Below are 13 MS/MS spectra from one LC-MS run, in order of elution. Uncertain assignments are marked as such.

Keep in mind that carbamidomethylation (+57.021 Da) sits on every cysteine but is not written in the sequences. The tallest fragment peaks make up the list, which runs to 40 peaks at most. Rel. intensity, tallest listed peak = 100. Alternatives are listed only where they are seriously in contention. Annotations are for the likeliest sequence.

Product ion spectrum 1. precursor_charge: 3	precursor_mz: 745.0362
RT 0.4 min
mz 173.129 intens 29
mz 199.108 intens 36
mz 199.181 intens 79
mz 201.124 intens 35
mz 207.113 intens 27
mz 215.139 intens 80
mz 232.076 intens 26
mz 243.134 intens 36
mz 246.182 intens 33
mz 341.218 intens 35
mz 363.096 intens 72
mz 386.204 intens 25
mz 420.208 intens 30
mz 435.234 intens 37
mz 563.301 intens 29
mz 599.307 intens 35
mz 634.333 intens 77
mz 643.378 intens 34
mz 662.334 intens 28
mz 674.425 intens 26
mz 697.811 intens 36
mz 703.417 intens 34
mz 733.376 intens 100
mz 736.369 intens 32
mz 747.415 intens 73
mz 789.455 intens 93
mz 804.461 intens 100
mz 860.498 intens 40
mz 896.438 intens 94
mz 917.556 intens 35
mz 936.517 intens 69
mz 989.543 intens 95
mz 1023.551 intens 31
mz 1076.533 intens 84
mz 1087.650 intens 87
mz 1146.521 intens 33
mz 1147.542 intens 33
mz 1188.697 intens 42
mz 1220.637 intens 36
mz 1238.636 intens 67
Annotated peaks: {"y4": 420.21, "y6": 662.33, "y7": 733.38, "y8": 896.44, "y10": 1146.52, "b3": 341.22}
Ranking:
  VIQELDLFESYYAEIDASK | high, 90%
Modified residues: none; Precursor error: +1.3 ppm; Bond coverage: 6 of 18; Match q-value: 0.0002; Source protein: Phenylalanine--tRNA ligase beta subunit (pheT, Q9ZKF8)

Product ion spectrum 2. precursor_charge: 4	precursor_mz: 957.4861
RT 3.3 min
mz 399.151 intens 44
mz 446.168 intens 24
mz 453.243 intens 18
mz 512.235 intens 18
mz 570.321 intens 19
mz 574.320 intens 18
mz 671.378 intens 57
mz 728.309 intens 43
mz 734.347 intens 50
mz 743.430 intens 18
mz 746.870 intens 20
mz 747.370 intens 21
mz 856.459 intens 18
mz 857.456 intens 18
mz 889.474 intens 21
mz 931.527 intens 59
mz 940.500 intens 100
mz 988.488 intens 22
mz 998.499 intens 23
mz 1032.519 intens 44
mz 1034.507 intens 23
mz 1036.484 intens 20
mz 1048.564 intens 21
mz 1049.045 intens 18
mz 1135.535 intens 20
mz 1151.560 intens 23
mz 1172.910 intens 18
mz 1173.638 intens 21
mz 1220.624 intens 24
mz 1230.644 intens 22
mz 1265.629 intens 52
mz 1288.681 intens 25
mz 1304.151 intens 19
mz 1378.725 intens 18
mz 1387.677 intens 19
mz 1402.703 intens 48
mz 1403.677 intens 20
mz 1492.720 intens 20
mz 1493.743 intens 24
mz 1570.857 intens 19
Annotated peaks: {"y4": 570.32, "y5": 671.38, "y7": 931.53, "y10": 1173.64, "y11": 1230.64, "y19 2+": 1032.52}
Ranking:
  TLNPQIAQVFISHEQGSFTPVMNGGGGQFITFYIK | low, 60%

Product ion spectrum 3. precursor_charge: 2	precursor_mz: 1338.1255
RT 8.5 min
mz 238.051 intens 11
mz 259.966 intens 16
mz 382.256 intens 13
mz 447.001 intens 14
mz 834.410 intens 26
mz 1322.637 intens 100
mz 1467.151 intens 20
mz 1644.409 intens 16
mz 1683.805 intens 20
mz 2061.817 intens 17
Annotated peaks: {"y7": 834.41, "y11": 1322.64}
Ranking:
  ITNEMFIQM[+15.9949]TQPIYDSLMNVDR | very low, 35%
  ITNEM[+15.9949]FIQMTQPIYDSLMNVDR | very low, 25%
Too few site-determining ions to place the modification firmly.

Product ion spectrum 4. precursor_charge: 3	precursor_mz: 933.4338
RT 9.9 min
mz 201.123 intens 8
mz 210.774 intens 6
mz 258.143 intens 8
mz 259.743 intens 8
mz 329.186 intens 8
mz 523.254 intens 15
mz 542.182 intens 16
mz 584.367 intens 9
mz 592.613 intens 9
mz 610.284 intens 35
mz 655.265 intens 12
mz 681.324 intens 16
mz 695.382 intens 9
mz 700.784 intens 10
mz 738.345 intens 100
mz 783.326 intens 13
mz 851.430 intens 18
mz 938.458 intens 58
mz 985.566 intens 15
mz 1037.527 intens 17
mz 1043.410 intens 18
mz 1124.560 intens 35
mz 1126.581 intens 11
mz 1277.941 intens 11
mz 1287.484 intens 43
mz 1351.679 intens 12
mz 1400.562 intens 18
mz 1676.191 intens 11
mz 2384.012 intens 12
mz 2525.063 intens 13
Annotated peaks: {"y5": 523.25, "y6": 610.28, "y7": 681.32, "y8": 738.35, "y9": 851.43, "y10": 938.46, "y11": 1037.53, "y12": 1124.56, "b7-NH3": 783.33, "b9-NH3": 1043.41, "b11-NH3": 1287.48, "b12-NH3": 1400.56, "b12-NH3 2+": 700.78, "int. IS": 201.12, "int. ISG": 258.14}
Ranking:
  CGGHFIQMEDEISGISVSLGASMSGTK | high, 90%
Modified residues: only the fixed ones; Precursor error: +2.7 ppm; Bond coverage: 8 of 26; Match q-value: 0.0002

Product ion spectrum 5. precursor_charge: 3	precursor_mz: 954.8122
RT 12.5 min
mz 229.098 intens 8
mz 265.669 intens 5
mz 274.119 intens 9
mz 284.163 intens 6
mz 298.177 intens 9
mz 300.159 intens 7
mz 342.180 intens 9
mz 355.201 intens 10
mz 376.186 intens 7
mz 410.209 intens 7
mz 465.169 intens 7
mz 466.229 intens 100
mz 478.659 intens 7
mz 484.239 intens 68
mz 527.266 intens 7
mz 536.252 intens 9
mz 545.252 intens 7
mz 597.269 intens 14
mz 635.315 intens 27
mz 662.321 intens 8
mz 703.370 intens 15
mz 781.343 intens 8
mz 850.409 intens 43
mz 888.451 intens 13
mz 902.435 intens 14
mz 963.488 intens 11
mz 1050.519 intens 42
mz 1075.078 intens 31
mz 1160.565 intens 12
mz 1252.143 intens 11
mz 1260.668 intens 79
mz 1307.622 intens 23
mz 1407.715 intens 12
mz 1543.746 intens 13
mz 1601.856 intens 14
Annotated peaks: {"y6": 635.32, "y8": 850.41, "y9": 963.49, "y10": 1050.52, "y12": 1260.67, "y15": 1601.86, "b3-H2O": 274.12, "b5-H2O": 536.25, "int. PLS": 298.18, "int. VYF": 410.21}
Ranking:
  GFSVYFPNSVYPMLPLSLSQGACSLK | low, 60%

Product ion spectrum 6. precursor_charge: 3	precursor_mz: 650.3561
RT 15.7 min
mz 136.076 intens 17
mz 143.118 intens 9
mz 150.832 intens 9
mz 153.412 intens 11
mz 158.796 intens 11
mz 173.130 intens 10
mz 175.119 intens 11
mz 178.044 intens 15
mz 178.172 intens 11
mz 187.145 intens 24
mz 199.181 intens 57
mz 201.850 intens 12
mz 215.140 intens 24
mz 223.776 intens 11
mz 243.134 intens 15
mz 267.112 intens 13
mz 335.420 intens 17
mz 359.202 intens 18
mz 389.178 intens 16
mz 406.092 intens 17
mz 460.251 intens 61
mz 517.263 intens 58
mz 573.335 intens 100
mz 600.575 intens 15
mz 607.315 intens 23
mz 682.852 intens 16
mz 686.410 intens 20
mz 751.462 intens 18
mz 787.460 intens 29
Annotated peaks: {"y1": 175.12, "y3": 359.20, "y4": 460.25, "y5": 573.34, "y7": 787.46, "a2": 199.18, "int. TL-CO": 187.15, "int. TL": 215.14}
Ranking:
  LIADSIAMFEATLITPSR | high, 90%
Modified residues: none; Precursor error: +6.4 ppm; Bond coverage: 5 of 17; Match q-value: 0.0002

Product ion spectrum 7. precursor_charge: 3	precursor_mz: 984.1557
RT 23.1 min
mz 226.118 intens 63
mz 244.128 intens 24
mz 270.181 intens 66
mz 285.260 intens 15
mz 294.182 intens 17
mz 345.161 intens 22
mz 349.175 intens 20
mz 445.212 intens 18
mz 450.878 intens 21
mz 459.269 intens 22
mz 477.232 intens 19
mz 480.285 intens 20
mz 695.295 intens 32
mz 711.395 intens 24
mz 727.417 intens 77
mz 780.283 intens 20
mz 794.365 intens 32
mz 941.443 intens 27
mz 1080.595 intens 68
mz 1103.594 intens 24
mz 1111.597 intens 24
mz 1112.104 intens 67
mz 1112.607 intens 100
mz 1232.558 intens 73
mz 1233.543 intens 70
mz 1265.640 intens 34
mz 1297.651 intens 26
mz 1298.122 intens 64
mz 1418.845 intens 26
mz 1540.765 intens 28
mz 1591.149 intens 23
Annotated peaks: {"y3": 349.18, "y5": 477.23, "y7": 695.30, "y8": 794.37, "y9": 941.44, "y24 2+": 1297.65, "y2-H2O": 244.13, "y24-CH4SO 2+": 1265.64}
Ranking:
  IDKPAAEPDRVVDEVFDLFVAM[+15.9949]GASDK | low, 60%

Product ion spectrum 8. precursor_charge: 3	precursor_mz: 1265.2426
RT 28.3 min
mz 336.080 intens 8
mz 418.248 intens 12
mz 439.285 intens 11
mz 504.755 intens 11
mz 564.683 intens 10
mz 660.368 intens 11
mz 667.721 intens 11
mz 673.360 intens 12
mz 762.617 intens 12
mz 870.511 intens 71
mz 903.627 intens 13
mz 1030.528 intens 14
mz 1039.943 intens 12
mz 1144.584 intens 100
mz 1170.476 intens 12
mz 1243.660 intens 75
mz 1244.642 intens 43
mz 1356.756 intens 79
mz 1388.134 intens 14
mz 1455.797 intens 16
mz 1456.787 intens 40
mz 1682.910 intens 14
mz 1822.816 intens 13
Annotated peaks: {"y4": 418.25, "y6": 660.37, "y8": 870.51, "y9": 1030.53, "y10": 1144.58, "y11": 1243.66, "y12": 1356.76, "y13": 1455.80, "y15": 1682.91}
Ranking:
  TTDM[+15.9949]NNMCMFDGYTHYLNLVLVNCPIELSGVR | very low, 35%
  TTDMNNM[+15.9949]CMFDGYTHYLNLVLVNCPIELSGVR | very low, 30%
  TTDMNNMCM[+15.9949]FDGYTHYLNLVLVNCPIELSGVR | very low, 25%
Too few site-determining ions to place the modification firmly.

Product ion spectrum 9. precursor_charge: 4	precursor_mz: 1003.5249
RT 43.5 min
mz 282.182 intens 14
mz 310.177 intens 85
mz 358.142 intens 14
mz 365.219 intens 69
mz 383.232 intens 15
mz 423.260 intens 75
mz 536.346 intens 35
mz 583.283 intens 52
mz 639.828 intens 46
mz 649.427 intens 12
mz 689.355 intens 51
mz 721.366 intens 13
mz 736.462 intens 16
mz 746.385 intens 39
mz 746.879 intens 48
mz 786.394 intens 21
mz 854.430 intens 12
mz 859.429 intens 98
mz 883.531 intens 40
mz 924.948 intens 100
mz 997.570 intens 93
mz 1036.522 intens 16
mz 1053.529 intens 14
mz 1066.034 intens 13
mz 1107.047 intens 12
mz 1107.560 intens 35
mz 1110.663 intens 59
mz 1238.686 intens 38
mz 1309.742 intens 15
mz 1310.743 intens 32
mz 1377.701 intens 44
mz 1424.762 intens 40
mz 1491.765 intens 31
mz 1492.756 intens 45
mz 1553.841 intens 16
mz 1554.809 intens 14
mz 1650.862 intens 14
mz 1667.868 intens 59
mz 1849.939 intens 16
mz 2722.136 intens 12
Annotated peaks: {"y2": 310.18, "y3": 423.26, "y4": 536.35, "y5": 649.43, "y6": 736.46, "y7": 883.53, "y8": 997.57, "y9": 1110.66, "y11": 1309.74, "y12": 1424.76, "y13": 1553.84, "y14": 1667.87, "b9": 1036.52, "b10 2+": 583.28, "b11 2+": 639.83, "b12": 1377.70, "b12 2+": 689.36, "b13": 1491.77, "b13 2+": 746.39, "b15 2+": 859.43, "b16 2+": 924.95, "y14-NH3": 1650.86, "b14-NH3 2+": 786.39, "b20-H2O 2+": 1107.05, "b20-NH3 2+": 1107.56, "int. PLA": 282.18, "int. PEM": 358.14, "int. PLAT": 383.23, "b13 2+ M+1": 746.88, "b13 M+1": 1492.76}
Ranking:
  ARDLNSEHIEIVNPEMPLATINEDAQLNFSLIIYK | high, 90%
Modified residues: none; Precursor error: +6.1 ppm; Bond coverage: 19 of 34; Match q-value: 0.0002; Source protein: DNA-directed RNA polymerase subunit alpha (rpoA, A0A0B2E5M0)

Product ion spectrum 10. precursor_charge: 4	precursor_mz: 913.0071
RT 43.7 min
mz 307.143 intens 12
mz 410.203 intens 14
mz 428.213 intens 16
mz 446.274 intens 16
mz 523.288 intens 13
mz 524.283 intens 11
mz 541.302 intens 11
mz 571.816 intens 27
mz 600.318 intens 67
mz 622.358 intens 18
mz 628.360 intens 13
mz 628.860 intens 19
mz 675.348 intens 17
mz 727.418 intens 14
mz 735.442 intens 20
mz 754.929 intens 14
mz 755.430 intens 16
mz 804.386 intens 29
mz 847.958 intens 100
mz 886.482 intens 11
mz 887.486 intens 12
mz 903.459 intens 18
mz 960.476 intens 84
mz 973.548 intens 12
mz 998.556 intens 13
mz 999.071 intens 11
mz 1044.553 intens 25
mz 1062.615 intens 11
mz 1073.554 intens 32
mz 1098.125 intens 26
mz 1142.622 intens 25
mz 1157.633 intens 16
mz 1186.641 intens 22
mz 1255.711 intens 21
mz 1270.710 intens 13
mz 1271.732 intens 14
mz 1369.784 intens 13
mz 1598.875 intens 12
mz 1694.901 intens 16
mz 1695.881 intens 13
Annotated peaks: {"y4": 446.27, "y6": 675.35, "y7": 804.39, "y8": 903.46, "y9": 960.48, "y10": 1073.55, "y11": 1186.64, "y17": 1694.90, "y17 2+": 847.96, "b11": 1142.62, "b11 2+": 571.82, "b12": 1255.71, "b12 2+": 628.36, "b15-H2O 2+": 754.93, "b15-NH3 2+": 755.43, "int. PPAGS": 410.20, "b12 2+ M+1": 628.86}
Ranking:
  SIQSLKPSMVALITGLSEVPPAGSVLIGVENDSIAR | high, 90%
Modified residues: none; Precursor error: +5.1 ppm; Bond coverage: 10 of 35; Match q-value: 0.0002; Source protein: Translation initiation factor IF-2 (infB, A0A7K1NYU3)

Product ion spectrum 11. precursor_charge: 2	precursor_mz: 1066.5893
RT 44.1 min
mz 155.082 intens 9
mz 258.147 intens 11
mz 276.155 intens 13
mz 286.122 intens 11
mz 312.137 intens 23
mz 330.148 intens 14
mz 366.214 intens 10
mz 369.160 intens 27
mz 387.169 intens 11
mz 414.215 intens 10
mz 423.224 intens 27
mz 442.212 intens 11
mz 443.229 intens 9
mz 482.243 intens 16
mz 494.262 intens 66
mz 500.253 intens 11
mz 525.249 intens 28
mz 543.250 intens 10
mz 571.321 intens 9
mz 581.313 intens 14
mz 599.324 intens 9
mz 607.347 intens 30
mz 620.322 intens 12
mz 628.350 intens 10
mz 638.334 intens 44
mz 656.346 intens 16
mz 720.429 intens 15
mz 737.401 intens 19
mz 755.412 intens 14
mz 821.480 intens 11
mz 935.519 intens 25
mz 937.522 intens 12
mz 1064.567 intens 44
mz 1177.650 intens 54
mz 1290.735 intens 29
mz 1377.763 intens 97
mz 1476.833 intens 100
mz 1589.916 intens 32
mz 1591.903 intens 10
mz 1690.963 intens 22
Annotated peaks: {"y2": 276.16, "y3": 423.22, "y4": 494.26, "y5": 607.35, "y6": 720.43, "y7": 821.48, "y8": 935.52, "y9": 1064.57, "y10": 1177.65, "y11": 1290.74, "y12": 1377.76, "y13": 1476.83, "y14": 1589.92, "y15": 1690.96, "b5": 442.21, "b7": 656.35, "b8": 755.41, "y2-H2O": 258.15, "b6-H2O": 525.25, "b7-H2O": 638.33, "b8-H2O": 737.40, "b10-H2O": 937.52, "a5": 414.22, "a7": 628.35, "int. GP": 155.08, "int. GPM": 286.12, "int. PMT-H2O": 312.14, "int. PMT": 330.15, "int. GPMT": 387.17, "int. PMTI": 443.23}
Ranking:
  GVGPMTIVSLLENTLIAFEK | very high, 99%
Modified residues: none; Precursor error: +2.0 ppm; Bond coverage: 14 of 19; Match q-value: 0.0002; Source protein: Bifunctional protein FolD (folD, P56467)

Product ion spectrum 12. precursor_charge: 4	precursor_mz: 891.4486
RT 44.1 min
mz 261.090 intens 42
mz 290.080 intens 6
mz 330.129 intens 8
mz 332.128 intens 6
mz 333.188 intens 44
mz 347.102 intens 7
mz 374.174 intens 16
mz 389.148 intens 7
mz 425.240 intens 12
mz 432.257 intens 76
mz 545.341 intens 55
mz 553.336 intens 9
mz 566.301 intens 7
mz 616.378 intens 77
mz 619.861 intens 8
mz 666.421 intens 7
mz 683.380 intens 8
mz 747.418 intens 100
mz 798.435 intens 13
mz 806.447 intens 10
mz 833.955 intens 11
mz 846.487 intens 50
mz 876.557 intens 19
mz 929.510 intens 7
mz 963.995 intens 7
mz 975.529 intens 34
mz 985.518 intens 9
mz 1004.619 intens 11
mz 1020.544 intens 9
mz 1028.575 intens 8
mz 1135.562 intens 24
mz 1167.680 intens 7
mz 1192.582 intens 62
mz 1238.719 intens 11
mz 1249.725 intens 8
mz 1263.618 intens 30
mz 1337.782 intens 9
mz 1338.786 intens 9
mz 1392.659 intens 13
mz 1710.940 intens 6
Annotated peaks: {"y3": 333.19, "y4": 432.26, "y5": 545.34, "y6": 616.38, "y7": 747.42, "y8": 846.49, "y9": 975.53, "y10": 1135.56, "y11": 1192.58, "y12": 1263.62, "y13": 1392.66, "b2": 261.09, "b3": 374.17, "b6": 683.38, "b11": 1249.73, "b14 2+": 806.45, "b15": 1710.94, "b18 2+": 1020.54, "b5-H2O": 566.30, "int. CE": 290.08, "int. EEA": 330.13, "int. EAM": 332.13, "int. GCE": 347.10, "int. CEV": 389.15, "int. PIVD": 425.24, "int. PIVDK": 553.34}
Ranking:
  EMLPIVDKPLIQYAVEEAMEAGCEVMAIVTGR | very high, 99%
Modified residues: only the fixed ones; Precursor error: +1.7 ppm; Bond coverage: 18 of 31; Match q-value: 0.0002

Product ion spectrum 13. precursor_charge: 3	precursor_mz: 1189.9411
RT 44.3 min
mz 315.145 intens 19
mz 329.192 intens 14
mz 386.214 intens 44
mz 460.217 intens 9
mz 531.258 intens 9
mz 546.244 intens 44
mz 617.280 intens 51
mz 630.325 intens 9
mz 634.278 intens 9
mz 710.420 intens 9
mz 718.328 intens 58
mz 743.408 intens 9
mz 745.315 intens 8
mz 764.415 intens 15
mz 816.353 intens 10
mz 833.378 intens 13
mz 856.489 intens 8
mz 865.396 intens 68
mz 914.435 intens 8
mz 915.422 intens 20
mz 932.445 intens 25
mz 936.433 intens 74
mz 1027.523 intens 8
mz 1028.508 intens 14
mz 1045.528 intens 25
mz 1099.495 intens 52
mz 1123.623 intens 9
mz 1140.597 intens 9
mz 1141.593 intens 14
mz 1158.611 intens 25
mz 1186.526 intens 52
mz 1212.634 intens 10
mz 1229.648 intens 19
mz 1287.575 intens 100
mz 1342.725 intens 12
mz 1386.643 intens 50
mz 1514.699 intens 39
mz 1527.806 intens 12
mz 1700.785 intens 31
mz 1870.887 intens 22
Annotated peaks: {"y3": 329.19, "y4": 386.21, "y5": 546.24, "y6": 617.28, "y7": 718.33, "y8": 865.40, "y9": 936.43, "y10": 1099.50, "y11": 1186.53, "y12": 1287.58, "y13": 1386.64, "y14": 1514.70, "y15": 1700.79, "y17": 1870.89, "b6": 634.28, "b8": 833.38, "b9": 932.45, "b10": 1045.53, "b11": 1158.61, "b12": 1229.65, "b13": 1342.73, "b15": 1527.81, "b7-NH3": 745.32, "b8-NH3": 816.35, "b9-H2O": 914.44, "b9-NH3": 915.42, "b10-H2O": 1027.52, "b10-NH3": 1028.51, "b11-H2O": 1140.60, "b11-NH3": 1141.59, "int. WQ": 315.15, "int. PAYQ": 460.22, "int. PAYQA": 531.26, "int. PAYQAV": 630.33}
Ranking:
  TNSPAYQAVLLALNAAVGLWQVTSYAFTACGPGR | very high, 99%
Modified residues: only the fixed ones; Precursor error: +1.0 ppm; Bond coverage: 22 of 33; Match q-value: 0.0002

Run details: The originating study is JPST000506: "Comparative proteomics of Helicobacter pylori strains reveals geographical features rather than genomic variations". Bacterial cell lysates digested with trypsin, with phosphopeptide analysis; LC-MS/MS on Q Exactive and TripleTOF 5600 instruments. Recorded for this sample: organism: Helicobacter pylori. The protease used was trypsin.